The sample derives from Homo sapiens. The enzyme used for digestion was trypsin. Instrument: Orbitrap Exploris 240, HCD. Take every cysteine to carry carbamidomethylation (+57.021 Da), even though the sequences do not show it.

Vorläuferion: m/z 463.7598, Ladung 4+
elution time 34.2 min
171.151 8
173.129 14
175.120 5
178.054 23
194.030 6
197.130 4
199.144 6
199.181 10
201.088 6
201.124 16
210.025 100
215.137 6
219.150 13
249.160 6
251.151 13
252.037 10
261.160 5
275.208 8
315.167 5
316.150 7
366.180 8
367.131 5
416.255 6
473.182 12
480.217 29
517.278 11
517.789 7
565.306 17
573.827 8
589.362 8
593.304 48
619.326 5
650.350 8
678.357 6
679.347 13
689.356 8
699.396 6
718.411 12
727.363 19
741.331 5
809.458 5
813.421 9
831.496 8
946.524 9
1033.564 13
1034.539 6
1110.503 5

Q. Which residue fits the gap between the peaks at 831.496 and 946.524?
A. Taking the difference yields 115.028, in agreement with aspartate (D), residue mass 115.027.

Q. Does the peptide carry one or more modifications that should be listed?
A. No, none to report.

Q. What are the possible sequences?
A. LHDNLIISDLENTVKK
Posterior probability: 0.99

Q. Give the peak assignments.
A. {"275.208": "y2", "589.362": "y5", "197.130": "y5+++", "718.411": "y6", "831.496": "y7", "416.255": "y7++", "946.524": "y8", "1033.564": "y9", "517.278": "y9++", "573.827": "y10++", "251.151": "b2", "366.180": "b3", "480.217": "b4", "593.304": "b5", "689.356": "b12++", "565.306": "y10-NH3++", "315.167": "internal NTV", "316.150": "internal ISD"}

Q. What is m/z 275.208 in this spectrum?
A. You are looking at y2 at m/z 275.208, which corresponds to the last 2 residues (KK), charge 1+.

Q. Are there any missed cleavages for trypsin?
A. 1 found, after K15.